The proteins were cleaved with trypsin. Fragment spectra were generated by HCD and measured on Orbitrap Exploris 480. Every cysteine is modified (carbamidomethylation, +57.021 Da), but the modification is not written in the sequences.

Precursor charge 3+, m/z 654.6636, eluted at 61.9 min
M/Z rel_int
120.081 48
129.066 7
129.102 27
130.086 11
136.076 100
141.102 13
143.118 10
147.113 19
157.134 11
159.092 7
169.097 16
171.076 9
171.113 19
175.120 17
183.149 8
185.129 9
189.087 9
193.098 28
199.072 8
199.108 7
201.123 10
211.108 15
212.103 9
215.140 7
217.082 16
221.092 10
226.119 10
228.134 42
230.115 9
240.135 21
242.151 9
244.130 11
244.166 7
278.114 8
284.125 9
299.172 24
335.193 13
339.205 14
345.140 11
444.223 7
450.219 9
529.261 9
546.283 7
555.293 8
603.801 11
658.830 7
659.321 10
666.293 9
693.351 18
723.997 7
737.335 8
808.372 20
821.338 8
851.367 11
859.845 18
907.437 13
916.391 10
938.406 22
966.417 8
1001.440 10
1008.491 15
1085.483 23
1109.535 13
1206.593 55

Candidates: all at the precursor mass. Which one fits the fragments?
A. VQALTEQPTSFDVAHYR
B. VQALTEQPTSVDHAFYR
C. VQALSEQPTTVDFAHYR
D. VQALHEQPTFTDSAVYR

Candidate C. Looking at matched b and y ions, we get 5 for A, 6 for B, 11 for C and 3 for D.

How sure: 99%
Fragment matches:
120.081,immonium F
136.076,immonium Y
157.134,int AL-28
171.113,int PT-28
175.120,y1
185.129,int AL
189.087,int SE-28
199.072,int SE-18
199.108,int PT
201.123,int LS
211.108,b2-17
217.082,int SE
226.119,int QP
228.134,b2
299.172,b3
345.140,int SEQ
529.261,y4-17
546.283,y4
603.801,y10(2+)
658.830,y11-18(2+)
659.321,y11-17(2+)
693.351,y5
808.372,y6
907.437,y7
1008.491,y8
1109.535,y9
1206.593,y10